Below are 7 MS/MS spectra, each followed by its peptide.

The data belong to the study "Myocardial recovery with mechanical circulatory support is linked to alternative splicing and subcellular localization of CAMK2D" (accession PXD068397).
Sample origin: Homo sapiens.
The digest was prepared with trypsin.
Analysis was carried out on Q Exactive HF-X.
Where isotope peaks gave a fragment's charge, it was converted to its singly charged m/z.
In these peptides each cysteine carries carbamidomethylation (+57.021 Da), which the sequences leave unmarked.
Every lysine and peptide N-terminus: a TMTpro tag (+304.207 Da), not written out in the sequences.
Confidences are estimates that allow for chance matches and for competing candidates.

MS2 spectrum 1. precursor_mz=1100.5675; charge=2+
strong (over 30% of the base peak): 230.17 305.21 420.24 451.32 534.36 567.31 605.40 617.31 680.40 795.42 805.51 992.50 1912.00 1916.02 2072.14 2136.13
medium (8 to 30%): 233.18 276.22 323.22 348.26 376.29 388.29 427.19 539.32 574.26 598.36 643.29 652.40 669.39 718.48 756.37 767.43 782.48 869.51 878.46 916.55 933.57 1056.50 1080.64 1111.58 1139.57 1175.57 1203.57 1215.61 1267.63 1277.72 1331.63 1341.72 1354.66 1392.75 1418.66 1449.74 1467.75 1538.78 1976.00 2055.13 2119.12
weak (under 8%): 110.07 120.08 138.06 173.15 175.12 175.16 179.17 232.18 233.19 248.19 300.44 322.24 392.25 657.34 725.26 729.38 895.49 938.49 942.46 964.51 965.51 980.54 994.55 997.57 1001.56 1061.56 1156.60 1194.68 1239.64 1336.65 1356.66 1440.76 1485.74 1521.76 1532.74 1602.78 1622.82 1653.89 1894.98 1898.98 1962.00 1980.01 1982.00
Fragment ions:
| m/z | ion |
|---|---|
| 451.32 | y1 +K |
| 598.36 | y2 +M[+15.9949] |
| 669.39 | y3 +A |
| 782.48 | y4 +L |
| 869.51 | y5 +S |
| 997.57 | y6 +Q |
| 420.24 | b1 +D |
| 567.31 | b2 +F |
| 680.40 | b3 +L |
| 795.42 | b4 +D |
| 942.46 | b5 +M[+15.9949] |
| 1056.50 | b6 +N |
| 1203.57 | b7 +F |
| 1331.63 | b8 +Q |
| 1418.66 | b9 +S |
| 1602.78 | b11 +LA |
| 534.36 | y2-CH4SO |
| 605.40 | y3-CH4SO |
| 718.48 | y4-CH4SO |
| 805.51 | y5-CH4SO |
| 933.57 | y6-CH4SO |
| 980.54 | y6-NH3 |
| 1080.64 | y7-CH4SO |
| 1194.68 | y8-CH4SO |
| 1341.72 | y9-CH4SO |
| 878.46 | b5-CH4SO |
| 992.50 | b6-CH4SO |
| 1139.57 | b7-CH4SO |
| 1267.63 | b8-CH4SO |
| 1354.66 | b9-CH4SO |
| 1467.75 | b10-CH4SO |
| 1538.78 | b11-CH4SO |
| 392.25 | a1 |
| 539.32 | a2 |
| 652.40 | a3 |
| 767.43 | a4 |
| 1175.57 | a7 |
| 120.08 | F immonium |
| 305.21 | whole tag |
Peptide candidates: {"DFLDM[+15.9949]NFQSLAM[+15.9949]K": 0.99}

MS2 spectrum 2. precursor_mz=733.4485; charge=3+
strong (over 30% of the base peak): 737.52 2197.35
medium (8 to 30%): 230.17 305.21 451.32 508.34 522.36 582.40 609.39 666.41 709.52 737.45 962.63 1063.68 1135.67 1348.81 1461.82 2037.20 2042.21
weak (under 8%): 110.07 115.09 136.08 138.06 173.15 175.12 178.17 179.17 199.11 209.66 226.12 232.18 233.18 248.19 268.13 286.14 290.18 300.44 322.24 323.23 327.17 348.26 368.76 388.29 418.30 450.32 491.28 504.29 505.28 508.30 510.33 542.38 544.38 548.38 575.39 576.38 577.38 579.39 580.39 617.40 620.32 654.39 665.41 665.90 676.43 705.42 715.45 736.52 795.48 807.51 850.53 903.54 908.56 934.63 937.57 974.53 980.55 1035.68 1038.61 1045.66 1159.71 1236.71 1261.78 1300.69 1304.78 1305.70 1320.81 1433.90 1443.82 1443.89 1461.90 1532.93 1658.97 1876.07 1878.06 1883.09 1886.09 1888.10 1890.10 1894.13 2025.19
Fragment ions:
| m/z | ion |
|---|---|
| 451.32 | y1 +K |
| 522.36 | y2 +A |
| 609.39 | y3 +S |
| 666.41 | y4 +G |
| 737.45 | y5 +A |
| 850.53 | y6 +L |
| 937.57 | y7 +S |
| 1038.61 | y8 +T |
| 1135.67 | y9 +P |
| 1236.71 | y10 +T |
| 1461.82 | y12 +PQ |
| 737.52 | b1 +K |
| 962.63 | b3 +PQ |
| 1063.68 | b4 +T |
| 1261.78 | b6 +PT |
| 1348.81 | b7 +S |
| 1461.90 | b8 +L |
| 1532.93 | b9 +A |
| 795.48 | b10++ +G |
| 1443.82 | y12-H2O |
| 1045.66 | b4-H2O |
| 665.90 | b7-H2O++ |
| 1443.89 | b8-H2O |
| 1658.97 | b11-H2O |
| 709.52 | a1 |
| 934.63 | a3 |
| 1035.68 | a4 |
| 1320.81 | a7 |
| 1433.90 | a8 |
| 199.11 | int(TP) |
| 226.12 | int(PQ) |
| 268.13 | int(PTS-H2O) |
| 286.14 | int(PTS) |
| 327.17 | int(PQT) |
| 305.21 | whole tag |
Peptide candidates: {"KPQTPTSLAGSAK": 0.99}

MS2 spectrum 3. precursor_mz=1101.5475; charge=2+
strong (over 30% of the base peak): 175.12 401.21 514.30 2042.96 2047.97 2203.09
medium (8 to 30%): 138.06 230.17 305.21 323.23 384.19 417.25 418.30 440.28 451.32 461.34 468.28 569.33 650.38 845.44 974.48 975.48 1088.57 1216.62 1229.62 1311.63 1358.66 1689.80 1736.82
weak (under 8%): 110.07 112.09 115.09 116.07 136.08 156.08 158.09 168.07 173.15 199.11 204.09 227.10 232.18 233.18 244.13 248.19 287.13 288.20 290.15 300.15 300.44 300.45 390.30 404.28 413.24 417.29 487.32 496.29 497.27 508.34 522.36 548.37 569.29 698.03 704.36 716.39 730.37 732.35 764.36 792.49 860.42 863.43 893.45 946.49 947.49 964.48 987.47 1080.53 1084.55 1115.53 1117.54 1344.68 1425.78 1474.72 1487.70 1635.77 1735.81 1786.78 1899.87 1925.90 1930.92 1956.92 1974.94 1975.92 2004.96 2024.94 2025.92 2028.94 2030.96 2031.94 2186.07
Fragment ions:
| m/z | ion |
|---|---|
| 175.12 | y1 +R |
| 401.21 | y3 +PE |
| 514.30 | y4 +I |
| 730.37 | y6 +TD |
| 987.47 | y8 +QE |
| 1115.53 | y9 +Q |
| 468.28 | b1 +Y |
| 569.33 | b2 +T |
| 716.39 | b3 +F |
| 845.44 | b4 +E |
| 974.48 | b5 +E |
| 158.09 | y1-NH3 |
| 287.13 | y2-NH3 |
| 384.19 | y3-NH3 |
| 496.29 | y4-H2O |
| 497.27 | y4-NH3 |
| 440.28 | a1 |
| 946.49 | a5 |
| 112.09 | R-NH3 immonium |
| 136.08 | Y immonium |
| 305.21 | whole tag |
Peptide candidates: {"YTFEEIQQETDIPER": 0.99}

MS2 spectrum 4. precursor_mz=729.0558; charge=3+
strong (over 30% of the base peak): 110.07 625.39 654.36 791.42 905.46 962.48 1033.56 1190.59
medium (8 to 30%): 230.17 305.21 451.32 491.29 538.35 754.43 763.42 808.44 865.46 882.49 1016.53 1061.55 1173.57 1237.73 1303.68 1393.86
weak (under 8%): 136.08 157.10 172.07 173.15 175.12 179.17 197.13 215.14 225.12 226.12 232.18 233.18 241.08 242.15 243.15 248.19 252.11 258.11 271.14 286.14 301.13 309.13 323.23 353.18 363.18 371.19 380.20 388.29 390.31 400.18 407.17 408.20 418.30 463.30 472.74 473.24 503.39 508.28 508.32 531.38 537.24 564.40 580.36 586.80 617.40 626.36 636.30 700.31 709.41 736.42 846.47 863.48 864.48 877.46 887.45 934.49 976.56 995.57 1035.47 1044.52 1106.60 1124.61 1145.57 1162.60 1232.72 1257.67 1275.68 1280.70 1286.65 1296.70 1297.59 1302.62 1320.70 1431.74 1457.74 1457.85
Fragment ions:
| m/z | ion |
|---|---|
| 451.32 | y1 +K |
| 538.35 | y2 +S |
| 625.39 | y3 +S |
| 754.43 | y4 +E |
| 882.49 | y5 +Q |
| 995.57 | y6 +L |
| 1124.61 | y7 +E |
| 1280.70 | y9 +GV |
| 491.29 | b1 +W |
| 654.36 | b2 +Y |
| 791.42 | b3 +H |
| 905.46 | b4 +N |
| 962.48 | b5 +G |
| 1061.55 | b6 +V |
| 1190.59 | b7 +E |
| 1303.68 | b8 +L |
| 1431.74 | b9 +Q |
| 736.42 | y4-H2O |
| 864.48 | y5-H2O |
| 865.46 | y5-NH3 |
| 1106.60 | y7-H2O |
| 887.45 | b4-H2O |
| 472.74 | b5-H2O++ |
| 1044.52 | b6-NH3 |
| 1173.57 | b7-NH3 |
| 586.80 | b7-H2O++ |
| 1286.65 | b8-NH3 |
| 463.30 | a1 |
| 626.36 | a2 |
| 763.42 | a3 |
| 877.46 | a4 |
| 934.49 | a5 |
| 1033.56 | a6 |
| 1162.60 | a7 |
| 1275.68 | a8 |
| 157.10 | int(GV) |
| 172.07 | int(NG) |
| 242.15 | int(LQ) |
| 252.11 | int(HN) |
| 258.11 | int(QE) |
| 271.14 | int(NGV) |
| 286.14 | int(GVE) |
| 301.13 | int(YH) |
| 309.13 | int(HNG) |
| 353.18 | int(ELQ-H2O) |
| 371.19 | int(ELQ) |
| 400.18 | int(NGVE) |
| 408.20 | int(HNGV) |
| 110.07 | H immonium |
| 136.08 | Y immonium |
| 305.21 | whole tag |
| 473.24 | b5-H2O++ isotope |
Peptide candidates: {"WYHNGVELQESSK": 0.99}

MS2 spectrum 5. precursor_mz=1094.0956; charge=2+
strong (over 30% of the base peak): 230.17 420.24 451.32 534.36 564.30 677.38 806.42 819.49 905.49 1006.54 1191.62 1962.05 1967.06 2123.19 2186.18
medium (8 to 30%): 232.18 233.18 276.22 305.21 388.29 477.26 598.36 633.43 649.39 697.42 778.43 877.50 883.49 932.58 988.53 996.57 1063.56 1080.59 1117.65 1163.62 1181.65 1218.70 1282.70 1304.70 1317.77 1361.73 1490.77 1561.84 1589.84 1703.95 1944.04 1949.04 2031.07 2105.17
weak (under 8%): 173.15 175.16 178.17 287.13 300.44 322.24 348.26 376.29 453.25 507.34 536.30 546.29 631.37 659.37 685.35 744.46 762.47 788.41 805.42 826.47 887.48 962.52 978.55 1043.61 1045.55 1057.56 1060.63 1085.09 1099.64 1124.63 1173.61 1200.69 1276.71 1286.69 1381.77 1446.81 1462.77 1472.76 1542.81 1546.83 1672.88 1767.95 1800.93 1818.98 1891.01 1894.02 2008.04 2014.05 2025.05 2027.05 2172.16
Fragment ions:
| m/z | ion |
|---|---|
| 451.32 | y1 +K |
| 598.36 | y2 +M[+15.9949] |
| 697.42 | y3 +V |
| 826.47 | y4 +E |
| 883.49 | y5 +G |
| 996.57 | y6 +L |
| 1124.63 | y7 +Q |
| 1181.65 | y8 +G |
| 1282.70 | y9 +T |
| 1381.77 | y10 +V |
| 1767.95 | y14 |
| 420.24 | b1 +D |
| 477.26 | b2 +G |
| 564.30 | b3 +S |
| 677.38 | b4 +L |
| 806.42 | b5 +E |
| 905.49 | b6 +V |
| 1006.54 | b7 +T |
| 1063.56 | b8 +G |
| 1191.62 | b9 +Q |
| 1304.70 | b10 +L |
| 1361.73 | b11 +G |
| 1490.77 | b12 +E |
| 1589.84 | b13 +V |
| 534.36 | y2-CH4SO |
| 633.43 | y3-CH4SO |
| 762.47 | y4-CH4SO |
| 819.49 | y5-CH4SO |
| 932.58 | y6-CH4SO |
| 1060.63 | y7-CH4SO |
| 1117.65 | y8-CH4SO |
| 1218.70 | y9-CH4SO |
| 1317.77 | y10-CH4SO |
| 1446.81 | y11-CH4SO |
| 1703.95 | y14-CH4SO |
| 546.29 | b3-H2O |
| 659.37 | b4-H2O |
| 788.41 | b5-H2O |
| 887.48 | b6-H2O |
| 988.53 | b7-H2O |
| 1045.55 | b8-H2O |
| 1173.61 | b9-H2O |
| 1286.69 | b10-H2O |
| 1472.76 | b12-H2O |
| 1672.88 | b14-CH4SO |
| 536.30 | a3 |
| 649.39 | a4 |
| 778.43 | a5 |
| 877.50 | a6 |
| 978.55 | a7 |
| 1163.62 | a9 |
| 1276.71 | a10 |
| 1462.77 | a12 |
| 1561.84 | a13 |
| 1085.09 | prec-H2O++ |
| 287.13 | int(TGQ) |
| 305.21 | whole tag |
Peptide candidates: {"DGSLEVTGQLGEVM[+15.9949]K": 0.99}

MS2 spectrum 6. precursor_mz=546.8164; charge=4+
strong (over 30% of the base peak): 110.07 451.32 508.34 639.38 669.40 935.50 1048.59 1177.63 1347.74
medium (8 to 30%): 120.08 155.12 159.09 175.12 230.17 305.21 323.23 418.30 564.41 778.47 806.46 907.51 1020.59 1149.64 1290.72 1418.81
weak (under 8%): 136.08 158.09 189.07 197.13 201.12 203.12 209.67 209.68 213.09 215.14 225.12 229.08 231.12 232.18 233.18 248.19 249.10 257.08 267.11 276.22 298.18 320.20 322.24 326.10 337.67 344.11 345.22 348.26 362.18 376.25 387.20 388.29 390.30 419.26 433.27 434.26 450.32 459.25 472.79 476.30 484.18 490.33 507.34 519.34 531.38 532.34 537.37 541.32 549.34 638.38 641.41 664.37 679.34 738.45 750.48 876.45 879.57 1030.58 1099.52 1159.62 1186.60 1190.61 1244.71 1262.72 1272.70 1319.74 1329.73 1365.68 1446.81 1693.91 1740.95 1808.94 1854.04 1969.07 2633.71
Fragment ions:
| m/z | ion |
|---|---|
| 451.32 | y1 +K |
| 508.34 | y2 +G |
| 639.38 | y3 +M |
| 320.20 | y3++ |
| 738.45 | y4 +V |
| 419.26 | b1 +N |
| 532.34 | b2 +L |
| 669.40 | b3 +H |
| 806.46 | b4 +H |
| 935.50 | b5 +E |
| 1048.59 | b6 +L |
| 1177.63 | b7 +E |
| 1290.72 | b8 +L |
| 1347.74 | b9 +G |
| 1446.81 | b10 +V |
| 490.33 | y2-H2O |
| 459.25 | b5-H2O++ |
| 1030.58 | b6-H2O |
| 1159.62 | b7-H2O |
| 1272.70 | b8-H2O |
| 1329.73 | b9-H2O |
| 641.41 | a3 |
| 778.47 | a4 |
| 907.51 | a5 |
| 1020.59 | a6 |
| 1149.64 | a7 |
| 1262.72 | a8 |
| 1319.74 | a9 |
| 1418.81 | a10 |
| 189.07 | int(MG) |
| 203.12 | int(VM-CO) |
| 231.12 | int(VM) |
| 249.10 | int(HE-H2O) |
| 267.11 | int(HE) |
| 110.07 | H immonium |
| 305.21 | whole tag |
Peptide candidates: {"NLHHELELGVVMGK": 0.99}

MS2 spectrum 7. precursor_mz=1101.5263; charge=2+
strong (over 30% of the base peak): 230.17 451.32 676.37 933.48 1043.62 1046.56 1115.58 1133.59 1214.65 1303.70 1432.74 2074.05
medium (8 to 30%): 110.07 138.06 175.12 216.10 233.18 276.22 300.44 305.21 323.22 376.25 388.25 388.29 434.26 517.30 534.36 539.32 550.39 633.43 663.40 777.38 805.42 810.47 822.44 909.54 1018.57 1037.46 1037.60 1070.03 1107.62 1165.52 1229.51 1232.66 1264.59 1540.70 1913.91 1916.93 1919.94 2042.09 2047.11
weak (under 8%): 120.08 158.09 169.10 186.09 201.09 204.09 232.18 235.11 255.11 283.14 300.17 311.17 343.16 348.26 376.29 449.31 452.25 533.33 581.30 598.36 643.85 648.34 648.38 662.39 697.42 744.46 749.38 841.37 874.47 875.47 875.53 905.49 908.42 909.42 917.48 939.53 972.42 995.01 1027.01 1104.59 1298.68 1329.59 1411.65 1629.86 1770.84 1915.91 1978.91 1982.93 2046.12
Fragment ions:
| m/z | ion |
|---|---|
| 451.32 | y1 +K |
| 598.36 | y2 +M[+15.9949] |
| 874.47 | y4 +FE |
| 452.25 | b1 +M[+15.9949] |
| 581.30 | b2 +E |
| 841.37 | b4 +ME |
| 972.42 | b5 +M |
| 1229.51 | b7 +EQ |
| 534.36 | y2-CH4SO |
| 663.40 | y3-CH4SO |
| 810.47 | y4-CH4SO |
| 909.54 | y5-CH4SO |
| 1037.60 | y6-CH4SO |
| 517.30 | b2-CH4SO |
| 648.34 | b3-CH4SO |
| 777.38 | b4-CH4SO |
| 908.42 | b5-CH4SO |
| 1037.46 | b6-CH4SO |
| 1165.52 | b7-CH4SO |
| 1264.59 | b8-CH4SO |
| 1411.65 | b9-CH4SO |
| 1540.70 | b10-CH4SO |
| 120.08 | F immonium |
| 305.21 | whole tag |
| 909.42 | b5-CH4SO isotope |
Peptide candidates: {"M[+15.9949]EMEMEQVFEM[+15.9949]K": 0.90}